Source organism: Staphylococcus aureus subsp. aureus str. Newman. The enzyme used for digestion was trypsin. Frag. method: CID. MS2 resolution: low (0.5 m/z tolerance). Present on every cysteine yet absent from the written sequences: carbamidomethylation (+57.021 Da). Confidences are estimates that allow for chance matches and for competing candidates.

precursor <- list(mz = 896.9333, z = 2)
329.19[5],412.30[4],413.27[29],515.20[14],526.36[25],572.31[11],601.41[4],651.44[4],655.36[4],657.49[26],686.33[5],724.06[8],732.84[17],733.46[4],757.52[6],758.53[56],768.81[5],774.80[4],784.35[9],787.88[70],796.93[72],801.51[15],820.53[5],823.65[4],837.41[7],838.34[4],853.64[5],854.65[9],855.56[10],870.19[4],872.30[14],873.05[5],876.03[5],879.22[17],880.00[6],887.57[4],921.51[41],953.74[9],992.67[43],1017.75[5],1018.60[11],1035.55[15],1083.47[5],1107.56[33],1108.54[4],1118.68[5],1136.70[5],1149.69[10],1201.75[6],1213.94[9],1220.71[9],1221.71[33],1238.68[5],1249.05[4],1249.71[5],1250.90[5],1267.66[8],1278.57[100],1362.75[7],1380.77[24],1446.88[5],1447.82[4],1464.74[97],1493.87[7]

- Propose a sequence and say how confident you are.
  #1 SLQWGNDAYTMILDR[Label:13C(6)15N(4)]: 0.99

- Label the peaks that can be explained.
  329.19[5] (b3),412.30[4] (n/a),413.27[29] (y3),515.20[14] (b4),526.36[25] (y4),572.31[11] (b5),601.41[4] (n/a),651.44[4] (n/a),655.36[4] (n/a),657.49[26] (y5),686.33[5] (b6),724.06[8] (y12-H2O++),732.84[17] (y12++),733.46[4] (n/a),757.52[6] (n/a),758.53[56] (y6),768.81[5] (n/a),774.80[4] (n/a),784.35[9] (b7-NH3),787.88[70] (y13-H2O++),796.93[72] (y13++),801.51[15] (b7),820.53[5] (n/a),823.65[4] (n/a),837.41[7] (n/a),838.34[4] (n/a),853.64[5] (y14++),854.65[9] (n/a),855.56[10] (b8-NH3),870.19[4] (n/a),872.30[14] (b8),873.05[5] (n/a),876.03[5] (n/a),879.22[17] (n/a),880.00[6] (n/a),887.57[4] (n/a),921.51[41] (y7),953.74[9] (n/a),992.67[43] (y8),1017.75[5] (n/a),1018.60[11] (b9-NH3),1035.55[15] (b9),1083.47[5] (n/a),1107.56[33] (y9),1108.54[4] (n/a),1118.68[5] (b10-H2O),1136.70[5] (b10),1149.69[10] (n/a),1201.75[6] (n/a),1213.94[9] (n/a),1220.71[9] (n/a),1221.71[33] (y10),1238.68[5] (n/a),1249.05[4] (n/a),1249.71[5] (b11-H2O),1250.90[5] (n/a),1267.66[8] (b11),1278.57[100] (y11),1362.75[7] (b12-H2O),1380.77[24] (b12),1446.88[5] (y12-H2O),1447.82[4] (n/a),1464.74[97] (y12),1493.87[7] (b13)